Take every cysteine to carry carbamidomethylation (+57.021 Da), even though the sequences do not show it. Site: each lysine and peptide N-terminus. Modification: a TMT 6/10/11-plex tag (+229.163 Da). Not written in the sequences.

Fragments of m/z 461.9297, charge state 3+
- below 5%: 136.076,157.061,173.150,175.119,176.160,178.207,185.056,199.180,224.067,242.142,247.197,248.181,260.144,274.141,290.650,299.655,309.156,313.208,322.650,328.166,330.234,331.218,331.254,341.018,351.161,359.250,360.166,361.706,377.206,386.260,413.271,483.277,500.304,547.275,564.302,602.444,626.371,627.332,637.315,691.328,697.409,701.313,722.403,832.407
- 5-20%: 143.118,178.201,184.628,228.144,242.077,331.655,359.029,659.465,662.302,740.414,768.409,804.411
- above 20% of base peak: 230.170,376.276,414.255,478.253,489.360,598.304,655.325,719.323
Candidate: M[Oxidation]M[Oxidation]SNGILK
Chance of being right: 0.98
Modified residues: oxidation on M1 and oxidation on M2 | Molecular formula: C53[13C]8H108N12[15N]2O17S2 | Precursor mass error: +0.4 ppm | Share of listed intensity explained: 40% | Measured neutral mass: 1382.767 Da
Identified fragments: {"tag ion": 230.170, "y4++": 330.234, "y1-NH3": 359.250, "y1": 376.276, "b1": 377.206, "y2": 489.360, "b3-CH4SO": 547.275, "y3": 602.444, "y4": 659.465}

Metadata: The analysed material came from Mus musculus. Sample details: run type: fraction series; material: liver; genotype: Hlcs floxed; time: 24 h fasted; tmt mix: eGFP-injected control and iCre-injected Hlcs liver knockout; fraction: 3. Digest: trypsin. Instrument: Orbitrap Fusion Lumos, HCD.